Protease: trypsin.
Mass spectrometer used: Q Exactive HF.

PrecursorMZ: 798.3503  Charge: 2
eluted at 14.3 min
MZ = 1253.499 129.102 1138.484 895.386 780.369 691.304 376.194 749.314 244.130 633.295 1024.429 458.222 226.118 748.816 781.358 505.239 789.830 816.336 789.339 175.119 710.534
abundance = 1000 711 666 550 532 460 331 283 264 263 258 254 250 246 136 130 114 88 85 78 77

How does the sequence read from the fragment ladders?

Precursor: m/z 798.3503; charge: 2+; neutral mass: 1594.686 Da.

y ladder from the C-terminus, baseline water + proton = 19.018:
y1 175.119: +156.101 = R
y3 376.194: +201.075 = perhaps N + S (order unknown)
y4 505.239: +129.045 = E
y5 633.295: +128.056 = Q
y6 780.369: +147.074 = F
y7 895.386: +115.017 = D
y8 1024.429: +129.043 = E
y9 1138.484: +114.055 = N
y10 1253.499: +115.015 = D
Subtract the last y ion from the whole peptide (MH+): 342.19 = perhaps R + W (order unknown)

b series | from N-terminus | start H+ (1.007):
b? 458.222: +457.215 = a gap of unknown composition
b? 816.336: +358.114 = a gap of unknown composition

Combined: <gap 342.19>DNEDFQE<gap 201.075>R. These steps give only the mass of each gap.

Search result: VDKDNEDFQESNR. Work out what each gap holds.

342.19: VDK, 342.190 by calculation
201.075: SN, 201.075 by calculation
The peptide's calculated mass is 1594.686 Da.

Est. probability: 0.99
Assignments:
175.12 → y1
376.19 → y3
505.24 → y4
633.30 → y5
780.37 → y6
895.39 → y7
1024.43 → y8
1138.48 → y9
1253.50 → y10
691.30 → y11^2
748.82 → y12^2
458.22 → b4
816.34 → b7
789.34 → p-H2O^2
789.83 → p-NH3^2
244.13 → internal DK
749.31 → y12^2 isotope